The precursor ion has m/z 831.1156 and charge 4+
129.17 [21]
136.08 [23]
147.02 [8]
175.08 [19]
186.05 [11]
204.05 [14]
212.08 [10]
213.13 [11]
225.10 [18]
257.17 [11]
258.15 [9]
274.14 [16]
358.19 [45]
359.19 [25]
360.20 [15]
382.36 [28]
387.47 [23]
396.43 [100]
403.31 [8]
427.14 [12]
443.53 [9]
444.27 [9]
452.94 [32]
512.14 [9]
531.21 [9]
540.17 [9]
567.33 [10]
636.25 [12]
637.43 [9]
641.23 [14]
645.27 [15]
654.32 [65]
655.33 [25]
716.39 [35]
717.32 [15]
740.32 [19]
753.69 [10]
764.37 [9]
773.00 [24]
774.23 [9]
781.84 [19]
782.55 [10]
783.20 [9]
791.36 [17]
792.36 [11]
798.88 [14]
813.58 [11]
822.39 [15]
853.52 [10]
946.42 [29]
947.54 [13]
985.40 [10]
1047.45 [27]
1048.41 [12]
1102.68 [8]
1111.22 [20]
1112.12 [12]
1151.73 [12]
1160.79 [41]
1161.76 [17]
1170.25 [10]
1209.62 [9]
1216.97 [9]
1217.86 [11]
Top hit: HSSDINHLVTQGRES(ph)PEGSYTDDANQEVR - likely, 75% or HSSDINHLVTQGRESPEGS(ph)YTDDANQEVR - long shot, 15% or HSSDINHLVT(ph)QGRESPEGSYTDDANQEVR - long shot, 5%
Protein: Formin-binding protein 1-like (Fnbp1l, Q8K012); Taxon: Mus musculus; Measured neutral mass: 3320.433 Da
Peaks accounted for, assuming the first: y1 = 175.08 | y2 = 274.14 | y3 = 403.31 | y4 = 531.21 | y6 = 716.39 | y8 = 946.42 | y9 = 1047.45 | y21 2+ = 1209.62 | b2 = 225.10 | b4 = 427.14 | b5 = 540.17 | b6 = 654.32 | b7 = 791.36 | b7 2+ = 396.43 | b8 2+ = 452.94 | y2-NH3 = 257.17 | y20-H3PO4 2+ = 1111.22 | y21-H3PO4 2+ = 1160.79 | b6-H2O = 636.25 | b15-H3PO4 2+ = 822.39 | y5 or b12 2+ = 645.27 | Imm-Y = 136.08 | b6 M+1 = 655.33 | y6 M+1 = 717.32 | b7 M+1 = 792.36 | y8 M+1 = 947.54 | y9 M+1 = 1048.41

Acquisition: The biological material was derived from Mus musculus. Instrument of acquisition: Orbitrap Fusion Lumos. Expect fragment mass errors of up to 0.5 m/z.